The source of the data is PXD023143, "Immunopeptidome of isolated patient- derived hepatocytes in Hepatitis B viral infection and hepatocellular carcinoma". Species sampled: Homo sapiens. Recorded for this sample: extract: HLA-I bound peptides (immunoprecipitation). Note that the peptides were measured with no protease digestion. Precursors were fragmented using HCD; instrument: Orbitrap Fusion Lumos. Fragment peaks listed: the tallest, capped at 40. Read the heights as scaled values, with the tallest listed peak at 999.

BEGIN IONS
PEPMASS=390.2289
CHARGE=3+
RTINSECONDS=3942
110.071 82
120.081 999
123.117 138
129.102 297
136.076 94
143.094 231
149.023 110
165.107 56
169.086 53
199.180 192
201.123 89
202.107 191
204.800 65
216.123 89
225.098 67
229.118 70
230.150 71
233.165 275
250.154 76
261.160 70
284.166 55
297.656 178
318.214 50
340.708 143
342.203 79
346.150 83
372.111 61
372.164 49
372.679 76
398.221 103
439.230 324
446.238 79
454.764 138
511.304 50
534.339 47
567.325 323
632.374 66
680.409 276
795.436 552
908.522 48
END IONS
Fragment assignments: 439.23 = y3 +TRY, 567.33 = y4 +K, 284.17 = y4^2, 680.41 = y5 +L, 340.71 = y5^2, 795.44 = y6 +D, 398.22 = y6^2, 908.52 = y7 +I, 454.76 = y7^2, 511.30 = y8^2 +L, 261.16 = b2 +FL, 233.17 = a2, 201.12 = internal ID-CO, 229.12 = internal ID, 230.15 = internal KT, 342.20 = internal LID, 120.08 = Imm-F, 136.08 = Imm-Y
Peptide: FLIDLKTRY
Chance of being right: 0.99
Mods: none; Formula: C56H89N13O14; Intensity explained: 62%; Bonds covered: 6 of 8; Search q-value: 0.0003; Taxon: Homo sapiens; Stretches of unproven order: T7-Y9